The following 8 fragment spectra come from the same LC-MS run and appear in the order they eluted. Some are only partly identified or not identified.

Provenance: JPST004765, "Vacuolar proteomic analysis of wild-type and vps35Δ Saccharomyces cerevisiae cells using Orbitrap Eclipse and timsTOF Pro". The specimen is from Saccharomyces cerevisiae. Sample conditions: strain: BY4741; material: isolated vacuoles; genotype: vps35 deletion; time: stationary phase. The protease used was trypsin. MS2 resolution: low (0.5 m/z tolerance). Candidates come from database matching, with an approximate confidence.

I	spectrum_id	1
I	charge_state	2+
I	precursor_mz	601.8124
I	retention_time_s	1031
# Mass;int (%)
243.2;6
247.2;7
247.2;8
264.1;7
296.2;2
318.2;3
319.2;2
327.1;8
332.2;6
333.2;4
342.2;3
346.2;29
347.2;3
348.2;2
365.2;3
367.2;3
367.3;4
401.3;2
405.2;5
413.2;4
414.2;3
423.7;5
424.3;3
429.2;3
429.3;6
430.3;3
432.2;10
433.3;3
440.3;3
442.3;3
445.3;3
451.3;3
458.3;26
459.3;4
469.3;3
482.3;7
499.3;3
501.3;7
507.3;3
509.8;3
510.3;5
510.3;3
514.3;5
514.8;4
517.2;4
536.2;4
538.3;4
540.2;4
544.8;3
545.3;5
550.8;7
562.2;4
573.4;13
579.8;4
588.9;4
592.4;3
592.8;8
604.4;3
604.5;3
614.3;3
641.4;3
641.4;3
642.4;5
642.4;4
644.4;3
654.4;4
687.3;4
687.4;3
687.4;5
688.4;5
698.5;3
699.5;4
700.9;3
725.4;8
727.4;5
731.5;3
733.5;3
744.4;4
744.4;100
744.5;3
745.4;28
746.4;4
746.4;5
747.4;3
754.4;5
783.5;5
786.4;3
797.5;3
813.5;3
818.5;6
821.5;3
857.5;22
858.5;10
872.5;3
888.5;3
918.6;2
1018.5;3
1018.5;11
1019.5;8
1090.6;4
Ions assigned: y3 +ILR = 401.3; y5 +DG = 573.4; y8 +LGN(+0.98) = 858.5; y9 +C(+57.02) = 1018.5; b3-H2O = 327.1; y4 or b4 = 458.3; y9 iso1 = 1019.5
Possible identities:
  LAC(+57.02)LGN(+0.98)DGILR (long shot)

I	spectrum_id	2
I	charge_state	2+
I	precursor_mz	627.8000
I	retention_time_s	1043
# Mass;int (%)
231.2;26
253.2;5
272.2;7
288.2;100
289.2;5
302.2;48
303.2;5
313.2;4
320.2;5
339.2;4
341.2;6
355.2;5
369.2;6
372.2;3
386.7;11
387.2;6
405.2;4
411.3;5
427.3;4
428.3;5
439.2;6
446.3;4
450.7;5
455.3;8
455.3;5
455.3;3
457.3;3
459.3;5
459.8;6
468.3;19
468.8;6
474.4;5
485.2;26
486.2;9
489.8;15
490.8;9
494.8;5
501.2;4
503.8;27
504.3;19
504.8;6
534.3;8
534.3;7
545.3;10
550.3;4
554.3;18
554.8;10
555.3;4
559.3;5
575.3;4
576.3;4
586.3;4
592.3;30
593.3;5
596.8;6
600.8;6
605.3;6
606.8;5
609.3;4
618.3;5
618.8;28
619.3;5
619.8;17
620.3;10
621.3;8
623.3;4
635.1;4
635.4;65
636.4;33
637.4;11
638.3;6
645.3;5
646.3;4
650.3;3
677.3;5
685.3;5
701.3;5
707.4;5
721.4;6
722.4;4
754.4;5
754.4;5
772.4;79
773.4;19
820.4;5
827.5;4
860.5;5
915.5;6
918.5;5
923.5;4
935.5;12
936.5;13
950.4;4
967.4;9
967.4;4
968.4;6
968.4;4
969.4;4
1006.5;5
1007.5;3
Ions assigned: y2 +IR = 288.2; y4 +MD = 534.3; y5 +T = 635.4; y6 +H = 772.4; y6++ = 386.7; y7 +Y = 935.5; y7++ = 468.3; y8 +A = 1006.5; y8++ = 503.8; y9++ +T = 554.3; b3 +FTA = 320.2; b5 +YH = 620.3; b6 +T = 721.4; b8 +MD = 967.4; y5-NH3 = 618.3; y6-H2O = 754.4; y7-NH3 = 918.5; y9-H2O++ = 545.3; b2-H2O = 231.2; b3-H2O = 302.2; a4 = 455.3; a5 = 592.3; prec-H2O++ = 618.8; y5 iso1 = 636.4; y6 iso1 = 773.4; y8 iso1 = 1007.5
Possible identities:
  FTAYHTMDIR (near certain)
Mods: none; Calculated mass: 1253.5863 Da; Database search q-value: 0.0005; Residues whose order the peaks leave open: M7-D8, I9-R10

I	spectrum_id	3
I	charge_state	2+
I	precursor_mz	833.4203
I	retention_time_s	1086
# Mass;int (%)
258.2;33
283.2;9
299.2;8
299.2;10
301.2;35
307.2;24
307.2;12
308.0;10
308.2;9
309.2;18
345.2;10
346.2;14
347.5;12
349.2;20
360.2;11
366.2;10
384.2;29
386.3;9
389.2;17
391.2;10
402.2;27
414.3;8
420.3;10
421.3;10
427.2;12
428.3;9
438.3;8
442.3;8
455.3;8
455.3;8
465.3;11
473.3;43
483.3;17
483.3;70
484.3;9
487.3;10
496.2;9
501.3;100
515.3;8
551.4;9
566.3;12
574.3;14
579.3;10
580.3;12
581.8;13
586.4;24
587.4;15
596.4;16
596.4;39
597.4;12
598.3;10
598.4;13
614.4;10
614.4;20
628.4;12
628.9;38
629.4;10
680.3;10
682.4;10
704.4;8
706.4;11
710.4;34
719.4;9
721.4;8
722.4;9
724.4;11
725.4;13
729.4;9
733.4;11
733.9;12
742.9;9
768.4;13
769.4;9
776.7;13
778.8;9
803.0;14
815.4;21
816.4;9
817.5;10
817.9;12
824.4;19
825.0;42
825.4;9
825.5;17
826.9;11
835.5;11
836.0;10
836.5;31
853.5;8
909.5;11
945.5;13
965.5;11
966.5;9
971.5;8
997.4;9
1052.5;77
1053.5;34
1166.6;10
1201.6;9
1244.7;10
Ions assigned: y2 +C(+57.02)K = 307.2; y3 +L = 420.3; y6 +TSL = 721.4; y7 +D = 836.5; y8 +E = 965.5; y9 +S = 1052.5; y14++ = 733.4; b3 +SLG = 258.2; b4 +S = 345.2; b5 +G = 402.2; b6 +V = 501.3; b7 +I = 614.4; b10 +SED = 945.5; y4-H2O = 515.3; y6-NH3 = 704.4; b5-H2O = 384.2; b7-H2O = 596.4; a6 = 473.3; a7 = 586.4; b6-H2O or y8++ = 483.3; prec-H2O++ = 824.4; b7-H2O iso1 = 597.4; y8 iso1 = 966.5; y9 iso1 = 1053.5
Possible identities:
  SLGSGVISEDTSLLC(+57.02)K (near certain)
Mods: carbamidomethylation on C15; Calculated mass: 1664.8291 Da; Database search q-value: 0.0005; Residues whose order the peaks leave open: S1-L2, T11-L13, C15-K16

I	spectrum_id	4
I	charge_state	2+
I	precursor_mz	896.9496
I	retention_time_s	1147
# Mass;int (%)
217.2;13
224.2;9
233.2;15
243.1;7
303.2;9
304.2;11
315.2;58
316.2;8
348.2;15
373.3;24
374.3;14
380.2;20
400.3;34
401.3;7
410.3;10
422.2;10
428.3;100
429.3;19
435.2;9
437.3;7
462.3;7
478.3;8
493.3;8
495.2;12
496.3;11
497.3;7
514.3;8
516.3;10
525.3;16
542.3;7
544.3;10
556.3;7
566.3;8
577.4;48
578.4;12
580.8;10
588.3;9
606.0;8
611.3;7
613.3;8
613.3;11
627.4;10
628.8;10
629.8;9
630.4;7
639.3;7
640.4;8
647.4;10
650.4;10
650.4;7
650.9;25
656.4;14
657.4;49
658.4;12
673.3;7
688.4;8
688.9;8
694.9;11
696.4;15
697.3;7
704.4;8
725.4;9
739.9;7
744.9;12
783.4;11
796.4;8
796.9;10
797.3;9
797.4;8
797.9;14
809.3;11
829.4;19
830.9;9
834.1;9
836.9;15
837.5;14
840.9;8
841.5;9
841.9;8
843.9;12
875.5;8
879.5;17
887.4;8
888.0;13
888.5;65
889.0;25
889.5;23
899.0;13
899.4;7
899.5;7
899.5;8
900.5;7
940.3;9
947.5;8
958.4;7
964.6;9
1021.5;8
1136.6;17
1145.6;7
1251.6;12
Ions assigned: y3 +LIK = 373.3; y5 +GF = 577.4; y8 +QMQ = 964.6; y10 +GD = 1136.6; y11 +N(+0.98) = 1251.6; y13++ +IN = 739.9; y14++ +N = 796.9; b3 +LSN = 315.2; b4 +I = 428.3; b5 +N = 542.3; b6 +N(+0.98) = 657.4; b8 +GD = 829.4; y6-NH3 = 688.4; y8-NH3 = 947.5; b4-H2O = 410.3; b5-NH3 = 525.3; b6-H2O = 639.3; b6-NH3 = 640.4; b7-H2O = 696.4; a4 = 400.3; a5 = 514.3; prec-H2O++ = 888.0; b4 iso1 = 429.3; y5 iso1 = 578.4; b6 iso1 = 658.4
Possible identities:
  LSNINN(+0.98)GDQMQGFLIK (near certain)
Mods: deamidation on N6; Calculated mass: 1791.8825 Da; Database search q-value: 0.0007; Residues whose order the peaks leave open: L1-S2, G7-D8, Q9-Q11, G12-F13, L14-K16

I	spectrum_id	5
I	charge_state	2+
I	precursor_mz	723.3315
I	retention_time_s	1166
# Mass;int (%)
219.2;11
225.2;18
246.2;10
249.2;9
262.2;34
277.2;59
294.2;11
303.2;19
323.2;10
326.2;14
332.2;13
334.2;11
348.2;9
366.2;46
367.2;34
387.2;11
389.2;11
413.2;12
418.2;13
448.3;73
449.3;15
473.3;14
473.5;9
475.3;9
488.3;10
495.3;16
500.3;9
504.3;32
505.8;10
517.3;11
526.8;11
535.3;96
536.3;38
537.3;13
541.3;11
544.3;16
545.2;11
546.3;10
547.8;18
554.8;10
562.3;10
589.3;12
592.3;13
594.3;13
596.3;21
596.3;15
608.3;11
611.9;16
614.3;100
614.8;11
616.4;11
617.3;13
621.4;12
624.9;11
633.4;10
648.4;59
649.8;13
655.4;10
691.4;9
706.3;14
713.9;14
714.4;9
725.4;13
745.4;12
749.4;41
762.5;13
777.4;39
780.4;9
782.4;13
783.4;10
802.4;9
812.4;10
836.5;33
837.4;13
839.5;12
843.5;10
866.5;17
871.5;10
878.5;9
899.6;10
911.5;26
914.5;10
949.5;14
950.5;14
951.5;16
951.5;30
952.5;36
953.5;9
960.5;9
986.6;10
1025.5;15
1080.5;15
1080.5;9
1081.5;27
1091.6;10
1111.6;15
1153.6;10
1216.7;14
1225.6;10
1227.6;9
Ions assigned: y2 +DK = 262.2; y3 +W = 448.3; y4 +S = 535.3; y5 +I = 648.4; y6 +T = 749.4; y7 +S = 836.5; y8 +N(+0.98) = 951.5; y9 +E = 1080.5; y10 +F = 1227.6; y10++ = 614.3; y11++ +A = 649.8; b2 +FA = 219.2; b3 +F = 366.2; b4 +E = 495.3; b8 = 911.5; y4-H2O = 517.3; b3-H2O = 348.2; b5-H2O = 592.3; b7-H2O = 780.4; prec-H2O++ = 714.4; y3 iso1 = 449.3; y4 iso1 = 536.3; y7 iso1 = 837.4
Possible identities:
  FAFEN(+0.98)STISWDK (very likely)
Mods: deamidation on N5; Calculated mass: 1444.6511 Da; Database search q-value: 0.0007; Residues whose order the peaks leave open: D11-K12

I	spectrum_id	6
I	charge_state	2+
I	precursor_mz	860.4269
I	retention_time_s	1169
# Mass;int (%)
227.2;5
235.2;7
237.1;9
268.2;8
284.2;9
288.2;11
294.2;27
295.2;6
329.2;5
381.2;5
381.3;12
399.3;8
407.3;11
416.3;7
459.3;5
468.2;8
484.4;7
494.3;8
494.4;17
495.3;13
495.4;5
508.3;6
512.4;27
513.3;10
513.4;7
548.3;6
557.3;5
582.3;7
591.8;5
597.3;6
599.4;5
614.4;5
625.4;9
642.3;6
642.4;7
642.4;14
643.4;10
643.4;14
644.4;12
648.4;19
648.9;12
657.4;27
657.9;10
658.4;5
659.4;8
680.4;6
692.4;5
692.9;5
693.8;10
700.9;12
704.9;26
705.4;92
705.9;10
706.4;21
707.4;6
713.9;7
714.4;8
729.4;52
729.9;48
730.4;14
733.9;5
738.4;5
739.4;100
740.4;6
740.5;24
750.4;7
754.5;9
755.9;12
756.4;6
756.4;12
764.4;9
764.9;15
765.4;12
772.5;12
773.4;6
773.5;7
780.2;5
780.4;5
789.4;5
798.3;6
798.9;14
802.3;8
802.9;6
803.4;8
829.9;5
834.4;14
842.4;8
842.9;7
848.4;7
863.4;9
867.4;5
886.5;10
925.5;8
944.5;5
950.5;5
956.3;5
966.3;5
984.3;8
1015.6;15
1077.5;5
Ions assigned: y3 +TSS = 294.2; y4 +I = 407.3; y5 +S = 494.3; y7 +PN = 705.4; y8 +E = 834.4; y10 +EN = 1077.5; b2 +LI = 227.2; b4 +AT = 399.3; b5 +L = 512.4; b6 +M = 643.4; b7 +E = 772.5; b8 +N = 886.5; b9 +E = 1015.6; b4-H2O = 381.3; b6-H2O = 625.4; b7-H2O = 754.5; a5 = 484.4; b5 iso1 = 513.3; b7 iso1 = 773.4
Possible identities:
  LIATLMENEPNSITSS (near certain)
Mods: none; Calculated mass: 1718.8397 Da; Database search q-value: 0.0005; Residues whose order the peaks leave open: A3-T4, P10-N11, T14-S16

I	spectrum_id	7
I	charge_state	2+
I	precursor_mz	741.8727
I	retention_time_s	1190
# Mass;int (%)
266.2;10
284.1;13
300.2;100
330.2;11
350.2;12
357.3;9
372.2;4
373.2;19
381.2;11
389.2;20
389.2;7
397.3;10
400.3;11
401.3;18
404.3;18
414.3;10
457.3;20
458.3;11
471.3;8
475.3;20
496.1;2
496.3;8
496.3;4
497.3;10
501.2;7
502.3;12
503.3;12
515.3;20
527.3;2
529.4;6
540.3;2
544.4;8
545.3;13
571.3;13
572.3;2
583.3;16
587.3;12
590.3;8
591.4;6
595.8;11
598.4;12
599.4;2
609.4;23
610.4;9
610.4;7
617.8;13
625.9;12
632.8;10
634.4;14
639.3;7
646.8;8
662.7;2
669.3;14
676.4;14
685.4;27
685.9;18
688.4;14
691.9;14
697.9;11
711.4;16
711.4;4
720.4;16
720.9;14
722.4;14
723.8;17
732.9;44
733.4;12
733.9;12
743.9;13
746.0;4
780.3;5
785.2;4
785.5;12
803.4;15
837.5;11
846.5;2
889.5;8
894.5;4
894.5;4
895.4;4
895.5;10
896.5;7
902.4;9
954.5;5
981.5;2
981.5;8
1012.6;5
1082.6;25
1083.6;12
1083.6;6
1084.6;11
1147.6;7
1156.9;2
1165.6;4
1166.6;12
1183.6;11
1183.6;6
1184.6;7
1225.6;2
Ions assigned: y3 +SFK = 381.2; y4 +N(+0.98) = 496.3; y5 +L = 609.4; y6 +L = 722.4; y7 +D = 837.5; y8 +G = 894.5; y9 +S = 981.5; y10 +T = 1082.6; y11 +T = 1183.6; y12++ +W = 685.4; b2 +IW = 300.2; b3 +T = 401.3; b4 +T = 502.3; y11-H2O = 1165.6; y11-NH3 = 1166.6; b5-H2O = 571.3; a3 = 373.2; prec-H2O++ = 732.9; y5 iso1 = 610.4; y10 iso1 = 1083.6
Possible identities:
  IWTTSGDLLN(+0.98)SFK (near certain)
Mods: deamidation on N10; Calculated mass: 1481.7402 Da; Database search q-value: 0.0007; Residues whose order the peaks leave open: S11-K13

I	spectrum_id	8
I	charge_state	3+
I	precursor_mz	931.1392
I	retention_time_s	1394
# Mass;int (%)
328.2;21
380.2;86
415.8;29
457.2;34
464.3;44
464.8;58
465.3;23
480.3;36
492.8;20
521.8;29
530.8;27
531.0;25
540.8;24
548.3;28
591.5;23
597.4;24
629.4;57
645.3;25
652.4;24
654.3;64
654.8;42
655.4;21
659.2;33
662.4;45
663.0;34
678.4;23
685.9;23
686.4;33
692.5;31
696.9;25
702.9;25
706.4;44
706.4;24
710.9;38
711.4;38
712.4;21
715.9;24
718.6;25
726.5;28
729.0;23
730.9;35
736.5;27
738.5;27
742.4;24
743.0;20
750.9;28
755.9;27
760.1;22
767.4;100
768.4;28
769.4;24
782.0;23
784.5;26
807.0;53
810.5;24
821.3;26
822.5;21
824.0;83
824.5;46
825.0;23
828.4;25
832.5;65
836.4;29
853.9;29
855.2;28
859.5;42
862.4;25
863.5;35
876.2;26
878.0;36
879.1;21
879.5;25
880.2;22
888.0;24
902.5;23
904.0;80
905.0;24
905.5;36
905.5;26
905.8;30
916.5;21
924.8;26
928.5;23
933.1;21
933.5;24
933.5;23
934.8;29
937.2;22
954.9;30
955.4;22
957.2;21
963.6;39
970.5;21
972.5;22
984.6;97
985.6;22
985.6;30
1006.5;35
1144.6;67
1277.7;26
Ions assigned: y6 = 662.4; y9++ +PPA = 464.3; y10 +G = 984.6; y11 +C(+57.02) = 1144.6; y12++ +I = 629.4; y13++ +L = 685.9; y14++ +I = 742.4; y18++ = 970.5; b3 +EHL = 380.2; b5 +PA = 548.3; b10++ = 540.8; b12++ +VQ = 654.3; b13++ +I = 710.9; b14++ +L = 767.4; b15++ +I = 824.0; b16++ +C(+57.02) = 904.0; y10 iso1 = 985.6
Possible identities:
  EHLPAATMDNVQILIC(+57.02)GPPAMVASVR via the M+1 peak (very likely)
Mods: carbamidomethylation on C16; Calculated mass: 2789.4027 Da; Residues whose order the peaks leave open: E1-L3, P4-A5, A6-M8, D9-N10, V11-Q12, P18-A20, M21-R26